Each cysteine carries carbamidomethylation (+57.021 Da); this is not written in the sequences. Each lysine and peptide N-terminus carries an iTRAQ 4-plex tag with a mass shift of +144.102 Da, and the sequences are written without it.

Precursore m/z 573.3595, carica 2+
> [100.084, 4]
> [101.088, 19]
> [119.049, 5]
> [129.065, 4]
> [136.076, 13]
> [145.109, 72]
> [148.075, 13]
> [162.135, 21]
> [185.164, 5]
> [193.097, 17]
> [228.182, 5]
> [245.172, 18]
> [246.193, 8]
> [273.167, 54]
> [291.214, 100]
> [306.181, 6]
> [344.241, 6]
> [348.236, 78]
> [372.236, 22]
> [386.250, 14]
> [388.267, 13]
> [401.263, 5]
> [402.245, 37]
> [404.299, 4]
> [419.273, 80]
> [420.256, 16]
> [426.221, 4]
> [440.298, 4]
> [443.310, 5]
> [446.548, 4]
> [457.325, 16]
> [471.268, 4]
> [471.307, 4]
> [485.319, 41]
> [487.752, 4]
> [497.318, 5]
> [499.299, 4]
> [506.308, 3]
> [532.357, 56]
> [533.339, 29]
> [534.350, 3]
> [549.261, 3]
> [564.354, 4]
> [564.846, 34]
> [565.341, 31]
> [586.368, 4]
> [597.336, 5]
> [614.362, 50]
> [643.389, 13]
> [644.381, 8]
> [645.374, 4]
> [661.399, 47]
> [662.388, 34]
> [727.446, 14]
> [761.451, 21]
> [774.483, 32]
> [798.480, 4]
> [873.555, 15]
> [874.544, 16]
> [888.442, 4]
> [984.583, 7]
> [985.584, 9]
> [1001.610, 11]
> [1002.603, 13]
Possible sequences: {"QVIELAGK": "almost certain"}
Molecular formula: C46[13C]6H92N12[15N]2O14
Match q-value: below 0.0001
From protein: Periostin (POSTN, Q15063)
Protein positions: 372-379
Protein's organism: Homo sapiens
Order not fixed by the main ion series: none
Fragment assignments: 129.065 is internal-AG, 145.109 is tag ion, 245.172 is a1, 273.167 is b1, 291.214 is y1, 344.241 is a2, 348.236 is y2, 372.236 is b2, 401.263 is y3-H2O, 402.245 is y3-NH3, 419.273 is y3, 457.325 is a3, 485.319 is b3, 532.357 is y4, 564.354 is precursor-H2O^2, 564.846 is precursor-NH3^2, 586.368 is a4, 597.336 is b4-NH3, 614.362 is b4, 643.389 is y5-H2O, 661.399 is y5, 727.446 is b5, 774.483 is y6, 798.480 is b6, 873.555 is y7

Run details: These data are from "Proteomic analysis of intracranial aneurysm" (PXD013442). The specimen is from Homo sapiens. Sample details: material: brain vessel tissue; groups in itraq mix: control and three intracranial aneurysm subgroups (pooled). Proteins were proteolysed with trypsin. The spectra come from LTQ Orbitrap, and fragmentation was by HCD.